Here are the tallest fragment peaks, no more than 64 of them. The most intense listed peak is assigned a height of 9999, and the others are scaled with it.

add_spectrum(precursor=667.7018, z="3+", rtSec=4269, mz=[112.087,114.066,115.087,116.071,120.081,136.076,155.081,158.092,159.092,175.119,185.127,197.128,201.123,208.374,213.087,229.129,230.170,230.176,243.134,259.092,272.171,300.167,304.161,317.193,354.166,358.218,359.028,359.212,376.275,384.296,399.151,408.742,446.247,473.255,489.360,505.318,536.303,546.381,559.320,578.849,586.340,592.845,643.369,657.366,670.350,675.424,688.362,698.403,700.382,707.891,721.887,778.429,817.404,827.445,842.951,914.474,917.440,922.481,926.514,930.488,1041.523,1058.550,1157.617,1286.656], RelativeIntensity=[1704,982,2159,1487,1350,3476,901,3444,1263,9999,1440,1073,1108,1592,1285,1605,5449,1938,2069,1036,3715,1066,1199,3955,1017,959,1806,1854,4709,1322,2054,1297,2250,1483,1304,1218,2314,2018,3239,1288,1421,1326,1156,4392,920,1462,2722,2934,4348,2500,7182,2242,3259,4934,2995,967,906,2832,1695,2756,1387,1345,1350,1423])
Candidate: (tmt)-ESLREVQLEELEAAR
Conf.: very high, 99%
Mods: a TMT 6/10/11-plex tag on the N-terminus
Chemical formula: C82[13C]4H146N23[15N]O30
Monoisotopic mass: 2000.0741 Da
Precursor mass error: +4.7 ppm
Cleavages seen: 12 of 14
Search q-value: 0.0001
From protein: Galactokinase (GALK1, P51570)
Residues: 253-267
Species: Homo sapiens
Order not fixed by the main ion series: L3-R4
Interpreted peaks: y1 +R (175.12) | y3 +AA (317.19) | y6 +ELE (688.36) | y7 +E (817.40) | y8 +L (930.49) | y9 +Q (1058.55) | y10 +V (1157.62) | y11 +E (1286.66) | b1 +(tmt)-E (359.21) | b2 +S (446.25) | b4++ +LR (358.22) | b7++ +EVQ (536.30) | b8++ +L (592.85) | b9++ +E (657.37) | b10++ +E (721.89) | b11++ +L (778.43) | b12++ +E (842.95) | y1-NH3 (158.09) | y2-NH3 (229.13) | y3-NH3 (300.17) | y6-H2O (670.35) | y9-NH3 (1041.52) | b4-NH3 (698.40) | b5-NH3 (827.45) | b6-NH3 (926.51) | SL internal (201.12) | LE internal (243.13) | EE internal (259.09) | imm. R-NH3 (112.09) | intact tag (230.17)

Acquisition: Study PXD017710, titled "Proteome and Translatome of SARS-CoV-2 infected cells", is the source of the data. Organism(s): Homo sapiens. Sample details: run type: fraction series; material: cells; fraction: 1. Digestion protease: trypsin. The mass spectrometer used was Q Exactive HF, with HCD as the fragmentation method.